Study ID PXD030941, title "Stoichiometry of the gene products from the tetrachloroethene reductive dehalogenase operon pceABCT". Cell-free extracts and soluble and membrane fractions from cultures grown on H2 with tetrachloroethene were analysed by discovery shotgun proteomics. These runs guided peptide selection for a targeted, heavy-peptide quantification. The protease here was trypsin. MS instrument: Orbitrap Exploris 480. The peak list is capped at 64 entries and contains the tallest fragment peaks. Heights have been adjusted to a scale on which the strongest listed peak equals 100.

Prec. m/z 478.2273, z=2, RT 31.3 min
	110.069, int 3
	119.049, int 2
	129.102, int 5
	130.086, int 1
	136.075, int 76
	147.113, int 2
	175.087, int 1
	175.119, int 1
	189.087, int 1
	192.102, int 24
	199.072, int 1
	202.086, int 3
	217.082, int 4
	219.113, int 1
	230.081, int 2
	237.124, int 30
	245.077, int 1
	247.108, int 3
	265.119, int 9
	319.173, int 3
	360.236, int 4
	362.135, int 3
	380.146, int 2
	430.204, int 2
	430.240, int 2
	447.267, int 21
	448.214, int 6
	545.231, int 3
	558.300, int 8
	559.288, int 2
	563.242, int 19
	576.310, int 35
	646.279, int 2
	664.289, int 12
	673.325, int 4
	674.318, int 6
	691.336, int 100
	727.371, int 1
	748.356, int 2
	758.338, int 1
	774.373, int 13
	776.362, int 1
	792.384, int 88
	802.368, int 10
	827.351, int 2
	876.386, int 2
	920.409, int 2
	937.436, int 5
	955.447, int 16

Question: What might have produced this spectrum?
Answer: YTDESGRK
Match probability: 0.99
Not ruled out: none

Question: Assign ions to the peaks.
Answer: 129.102 -> y1-H2O | 130.086 -> y1-NH3 | 136.075 -> imm(Y) | 147.113 -> y1 | 189.087 -> int. TD-CO | 199.072 -> int. TD-H2O | 217.082 -> int. TD | 237.124 -> a2 | 245.077 -> int. DE | 247.108 -> b2-H2O | 265.119 -> b2 | 360.236 -> y3 | 362.135 -> b3-H2O | 380.146 -> b3 | 430.204 -> int. ESGR | 430.240 -> y4-NH3 | 447.267 -> y4 | 558.300 -> y5-H2O | 559.288 -> y5-NH3 | 576.310 -> y5 | 673.325 -> y6-H2O | 691.336 -> y6 | 774.373 -> y7-H2O | 792.384 -> y7 | 955.447 -> precursor

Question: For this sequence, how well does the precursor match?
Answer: Calculated m/z: 478.2276; error: -0.7 ppm.